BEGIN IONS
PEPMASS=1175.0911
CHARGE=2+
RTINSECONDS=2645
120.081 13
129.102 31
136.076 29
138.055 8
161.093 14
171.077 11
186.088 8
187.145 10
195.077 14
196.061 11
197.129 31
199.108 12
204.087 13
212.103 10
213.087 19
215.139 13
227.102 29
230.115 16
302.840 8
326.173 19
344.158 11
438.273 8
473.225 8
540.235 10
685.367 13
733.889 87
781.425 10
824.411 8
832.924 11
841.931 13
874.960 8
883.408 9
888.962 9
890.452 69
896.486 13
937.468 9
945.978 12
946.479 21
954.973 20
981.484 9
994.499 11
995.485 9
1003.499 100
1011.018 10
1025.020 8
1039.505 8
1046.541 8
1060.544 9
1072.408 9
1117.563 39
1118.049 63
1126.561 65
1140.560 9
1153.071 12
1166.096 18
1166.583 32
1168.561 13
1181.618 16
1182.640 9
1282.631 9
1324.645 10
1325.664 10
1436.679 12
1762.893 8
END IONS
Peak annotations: 230.115 -> y2, 896.486 -> y9, 1181.618 -> y11, 733.889 -> y13(2+), 841.931 -> y15(2+), 890.452 -> y16(2+), 954.973 -> y17(2+), 1003.499 -> y18(2+), 215.139 -> b2, 883.408 -> b8, 1039.505 -> b9, 1168.561 -> b10, 1324.645 -> b11, 888.962 -> b15(2+), 945.978 -> b16(2+), 1025.020 -> b18(2+), 1060.544 -> b19(2+), 1117.563 -> b20(2+), 212.103 -> y2-18, 213.087 -> y2-17, 781.425 -> y8-18, 832.924 -> y15-18(2+), 1762.893 -> y16-17, 946.479 -> y17-17(2+), 994.499 -> y18-18(2+), 197.129 -> b2-18, 326.173 -> b3-18, 1436.679 -> b12-17, 937.468 -> b16-17(2+), 187.145 -> a2, 1140.560 -> a10, 1166.096 -> precursor-18(2+), 1166.583 -> precursor-17(2+), 186.088 -> int AN, 199.108 -> int PT, 227.102 -> int EP, 344.158 -> int NSAA, 438.273 -> int PLLN, 540.235 -> int PEPTD
Proposed sequence: ITEPEPTDREREPLLNSAANP, confident, 99%
Modified residues: none; Formula: C99H161N29O37; Precursor mass error: +2.9 ppm; Share of listed intensity explained: 66%; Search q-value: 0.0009; Neutral mass: 2348.168 Da; Stretches of unproven order: I1-T2, T7-D8, P13-L15, S17-A18

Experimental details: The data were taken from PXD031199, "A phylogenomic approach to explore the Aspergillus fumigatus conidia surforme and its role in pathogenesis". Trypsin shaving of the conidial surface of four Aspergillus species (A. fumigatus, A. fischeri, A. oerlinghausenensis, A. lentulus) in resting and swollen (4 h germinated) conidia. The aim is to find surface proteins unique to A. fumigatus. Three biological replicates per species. The sample: material: conidial surface peptides (trypsin shaving); medium: potato dextrose agar. Digestion: trypsin. MS/MS acquired on Q Exactive HF.